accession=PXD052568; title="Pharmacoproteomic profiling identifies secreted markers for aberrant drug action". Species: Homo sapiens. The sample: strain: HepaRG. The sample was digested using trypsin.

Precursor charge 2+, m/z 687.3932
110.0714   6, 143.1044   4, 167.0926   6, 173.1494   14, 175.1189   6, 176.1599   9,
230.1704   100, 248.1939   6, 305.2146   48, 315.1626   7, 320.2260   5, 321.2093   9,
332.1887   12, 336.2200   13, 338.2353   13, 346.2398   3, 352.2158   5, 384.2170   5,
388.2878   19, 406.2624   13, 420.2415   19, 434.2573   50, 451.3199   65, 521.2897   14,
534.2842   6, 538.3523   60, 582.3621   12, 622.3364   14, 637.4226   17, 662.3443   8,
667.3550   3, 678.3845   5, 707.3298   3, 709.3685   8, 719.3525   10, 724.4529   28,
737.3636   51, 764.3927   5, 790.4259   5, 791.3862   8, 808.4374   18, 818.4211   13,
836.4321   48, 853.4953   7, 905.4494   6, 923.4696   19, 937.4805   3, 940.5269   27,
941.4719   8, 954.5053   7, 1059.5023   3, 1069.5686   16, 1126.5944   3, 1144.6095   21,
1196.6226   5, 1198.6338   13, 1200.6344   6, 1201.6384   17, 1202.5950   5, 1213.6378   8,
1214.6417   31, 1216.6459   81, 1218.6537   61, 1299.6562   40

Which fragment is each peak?
| m/z | ion |
|---|---|
| 451.3199 | y1 +K[TMTpro] |
| 538.3523 | y2 +S |
| 637.4226 | y3 +V |
| 724.4529 | y4 +S |
| 853.4953 | y5 +E |
| 940.5269 | y6 +S |
| 434.2573 | b1 +[TMTpro]-E |
| 521.2897 | b2 +S |
| 737.3636 | b4 +ES |
| 836.4321 | b5 +V |
| 923.4696 | b6 +S |
| 719.3525 | b4-18 |
| 818.4211 | b5-18 |
| 905.4494 | b6-18 |
| 406.2624 | a1 |
| 622.3364 | a3 |
| 709.3685 | a4 |
| 808.4374 | a5 |
| 678.3845 | prec-18(2+) |
| 305.2146 | cleaved tag |

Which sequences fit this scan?
* [TMTpro]-ESESVSK[TMTpro]	99%

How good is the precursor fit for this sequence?
m/z (calc) = 687.3920; error = +1.7 ppm.